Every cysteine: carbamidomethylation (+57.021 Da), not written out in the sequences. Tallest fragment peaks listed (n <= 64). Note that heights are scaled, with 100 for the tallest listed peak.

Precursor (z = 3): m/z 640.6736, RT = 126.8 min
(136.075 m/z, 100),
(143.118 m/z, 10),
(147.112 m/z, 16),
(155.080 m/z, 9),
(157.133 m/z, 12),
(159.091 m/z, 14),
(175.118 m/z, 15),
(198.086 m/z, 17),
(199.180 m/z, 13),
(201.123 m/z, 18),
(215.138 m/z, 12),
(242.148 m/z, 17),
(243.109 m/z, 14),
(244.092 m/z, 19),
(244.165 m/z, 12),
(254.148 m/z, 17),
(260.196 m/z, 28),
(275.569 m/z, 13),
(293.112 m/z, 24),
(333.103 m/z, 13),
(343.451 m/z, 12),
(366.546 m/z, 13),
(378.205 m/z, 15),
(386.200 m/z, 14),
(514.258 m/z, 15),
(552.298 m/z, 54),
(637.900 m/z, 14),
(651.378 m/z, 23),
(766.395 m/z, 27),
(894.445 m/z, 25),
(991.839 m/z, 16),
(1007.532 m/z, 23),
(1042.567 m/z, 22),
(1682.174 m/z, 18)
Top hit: TGLNQLQSALQDVYEIK
Match probability: 98%
PTMs: none; Error: -0.5 ppm; Intensity explained: 63%; Bond coverage: 9 of 16; Measured neutral mass: 1918.999 Da
Ions assigned:
136.075	immonium Y
147.112	y1
242.148	int. QL
243.109	int. NQ
244.092	int. QD
244.165	a3
254.148	b3-H2O
260.196	y2
293.112	int. YE
386.200	b4
514.258	b5
552.298	y4
651.378	y5
766.395	y6
894.445	y7
1007.532	y8

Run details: The sample was prepared from Mytilus edulis. Recorded for this sample: material: digestive gland mitochondria; extract: phosphoprotein enrichment; treatment: hypoxia-reoxygenation (10 min anoxia, 15 min reoxygenation). Protease used: trypsin. MS/MS acquired on Q Exactive.